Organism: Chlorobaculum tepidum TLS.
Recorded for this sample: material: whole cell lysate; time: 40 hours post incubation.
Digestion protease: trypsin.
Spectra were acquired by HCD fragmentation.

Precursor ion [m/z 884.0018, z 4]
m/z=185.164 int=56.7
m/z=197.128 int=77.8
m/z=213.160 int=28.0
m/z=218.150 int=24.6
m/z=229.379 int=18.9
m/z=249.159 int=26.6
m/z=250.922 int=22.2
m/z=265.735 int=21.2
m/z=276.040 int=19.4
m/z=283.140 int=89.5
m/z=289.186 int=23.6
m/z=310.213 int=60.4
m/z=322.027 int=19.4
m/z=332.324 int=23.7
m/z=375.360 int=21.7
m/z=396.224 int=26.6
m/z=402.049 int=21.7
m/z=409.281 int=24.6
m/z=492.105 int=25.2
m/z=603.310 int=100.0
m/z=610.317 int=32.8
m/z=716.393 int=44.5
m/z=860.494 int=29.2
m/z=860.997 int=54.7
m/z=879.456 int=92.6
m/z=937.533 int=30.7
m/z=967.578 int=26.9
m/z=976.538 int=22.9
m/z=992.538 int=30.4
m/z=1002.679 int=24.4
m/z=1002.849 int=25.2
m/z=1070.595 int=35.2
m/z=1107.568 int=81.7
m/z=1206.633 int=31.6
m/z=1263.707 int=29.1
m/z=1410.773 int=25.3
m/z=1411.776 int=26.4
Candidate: VLPVIFSFKKPANLTLYPGQLVDIYIGEQAAK
Reliability: probable
Error: +1.0 ppm
Bonds covered: 11 of 31
Precursor neutral mass: 3531.978 Da
Fragment matches: 185.16 (a2), 197.13 (internal-PV), 213.16 (b2), 218.15 (y2), 283.14 (internal-PAN), 289.19 (y3), 310.21 (b3), 396.22 (internal-PANL), 409.28 (b4), 603.31 (y6), 610.32 (internal-PGQLVD), 716.39 (y7), 879.46 (y8), 992.54 (y9), 1107.57 (y10), 1206.63 (y11)